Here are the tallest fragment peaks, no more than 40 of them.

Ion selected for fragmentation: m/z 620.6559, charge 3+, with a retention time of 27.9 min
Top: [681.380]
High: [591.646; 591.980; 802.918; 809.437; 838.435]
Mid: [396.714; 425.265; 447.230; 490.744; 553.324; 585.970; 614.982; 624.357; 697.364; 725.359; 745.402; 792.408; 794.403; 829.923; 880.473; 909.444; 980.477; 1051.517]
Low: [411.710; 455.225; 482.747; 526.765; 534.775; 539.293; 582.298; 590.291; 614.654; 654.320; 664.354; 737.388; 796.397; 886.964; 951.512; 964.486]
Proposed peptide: SPADGRLPDAAQGAQHIR, probability 99%
Modified residues: none
Chemical formula: C77H126N28O26
Calculated monoisotopic mass: 1858.9398 Da
Intensity explained: 84%
Cleavages seen: 12 of 17
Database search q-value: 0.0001
Neutral mass: 1858.946 Da
Fragment ions: {"y6+": 681.380, "y16++": 838.435, "y7+": 809.437, "y17+++ iso1": 591.980, "y15++": 802.918, "y17+++": 591.646, "y14++": 745.402, "b11+": 1051.517, "y7-NH3+": 792.408, "y5+": 624.357, "precursor-NH3+++": 614.982, "y16-NH3++": 829.923, "y8+": 880.473, "y4+": 553.324, "b10+": 980.477, "b10++": 490.744, "y7-NH3++": 396.714, "y3+": 425.265, "b7+": 697.364, "b9+": 909.444, "b14++": 654.320, "y9+": 951.512, "y6-NH3+": 664.354, "y17++": 886.964, "b12++": 590.291, "b9++": 455.225, "y11++": 582.298, "precursor-H2O+++": 614.654}

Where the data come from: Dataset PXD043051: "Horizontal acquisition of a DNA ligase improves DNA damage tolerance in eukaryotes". The sample was obtained from Adineta vaga. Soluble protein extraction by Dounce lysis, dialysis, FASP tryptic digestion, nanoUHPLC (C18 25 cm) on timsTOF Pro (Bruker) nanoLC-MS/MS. Conditions of this sample: material: whole animal soluble protein extract. Enzymatic digestion was performed using trypsin. Instrument for these spectra: timsTOF Pro.